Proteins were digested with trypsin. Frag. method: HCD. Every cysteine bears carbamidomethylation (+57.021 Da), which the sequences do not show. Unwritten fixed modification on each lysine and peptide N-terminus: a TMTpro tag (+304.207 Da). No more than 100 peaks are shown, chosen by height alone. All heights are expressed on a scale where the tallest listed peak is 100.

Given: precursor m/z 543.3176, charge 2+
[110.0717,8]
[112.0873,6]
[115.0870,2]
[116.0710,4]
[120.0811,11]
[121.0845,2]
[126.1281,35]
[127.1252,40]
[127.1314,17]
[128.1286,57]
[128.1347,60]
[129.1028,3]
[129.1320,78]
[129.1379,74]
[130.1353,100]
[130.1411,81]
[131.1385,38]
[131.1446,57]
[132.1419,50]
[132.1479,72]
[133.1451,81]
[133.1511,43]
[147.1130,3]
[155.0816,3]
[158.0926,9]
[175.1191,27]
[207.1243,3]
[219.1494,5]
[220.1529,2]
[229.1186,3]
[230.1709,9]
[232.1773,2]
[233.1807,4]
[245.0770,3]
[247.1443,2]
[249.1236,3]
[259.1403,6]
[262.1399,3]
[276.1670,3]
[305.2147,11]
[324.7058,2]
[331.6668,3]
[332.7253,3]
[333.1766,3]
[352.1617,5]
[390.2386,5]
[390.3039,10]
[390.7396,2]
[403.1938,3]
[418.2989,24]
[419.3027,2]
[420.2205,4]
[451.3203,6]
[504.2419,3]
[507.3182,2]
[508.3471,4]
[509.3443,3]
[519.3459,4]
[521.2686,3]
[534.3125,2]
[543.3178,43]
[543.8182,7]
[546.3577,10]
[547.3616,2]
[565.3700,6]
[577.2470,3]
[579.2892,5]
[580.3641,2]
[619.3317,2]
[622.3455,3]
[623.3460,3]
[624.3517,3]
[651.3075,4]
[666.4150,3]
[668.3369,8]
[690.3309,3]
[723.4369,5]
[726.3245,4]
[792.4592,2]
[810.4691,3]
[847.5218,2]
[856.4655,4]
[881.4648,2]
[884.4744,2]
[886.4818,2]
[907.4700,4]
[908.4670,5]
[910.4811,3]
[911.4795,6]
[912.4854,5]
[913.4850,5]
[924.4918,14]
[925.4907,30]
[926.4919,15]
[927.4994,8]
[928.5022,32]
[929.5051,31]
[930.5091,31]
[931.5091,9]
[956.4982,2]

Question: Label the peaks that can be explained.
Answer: 112.0873: R-NH3 immonium, 120.0811: F immonium, 121.0845: F immonium isotope, 126.1281: tag reporter, 127.1252: tag reporter, 127.1314: tag reporter, 128.1286: tag reporter, 128.1347: tag reporter, 129.1320: tag reporter, 129.1379: tag reporter, 130.1353: tag reporter, 130.1411: tag reporter, 131.1385: tag reporter, 131.1446: tag reporter, 132.1419: tag reporter, 132.1479: tag reporter, 133.1451: tag reporter, 133.1511: tag reporter, 158.0926: y1-NH3, 175.1191: y1, 259.1403: y2-NH3, 276.1670: y2, 305.2147: whole tag, 390.3039: a1, 403.1938: y4-NH3, 418.2989: b1, 419.3027: b1 isotope, 420.2205: y4, 504.2419: y5-NH3, 521.2686: y5, 534.3125: prec-H2O++, 543.3178: prec++, 543.8182: prec++ isotope, 565.3700: b2, 651.3075: y6-NH3, 666.4150: b3, 668.3369: y6, 723.4369: b4, 792.4592: b5-H2O, 810.4691: b5

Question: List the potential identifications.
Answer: IFTGSTR
How sure: 99%
Close rivals: none found

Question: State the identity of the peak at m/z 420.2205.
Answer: m/z 420.2205 corresponds to y4, i.e. the last 4 residues (GSTR), charge 1+.

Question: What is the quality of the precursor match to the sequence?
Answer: The computed m/z is 543.3174; the error is therefore +0.5 ppm.

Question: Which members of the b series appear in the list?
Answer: b1, b2, b3, b4 and b5.

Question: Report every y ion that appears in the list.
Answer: y1, y2, y4, y5 and y6.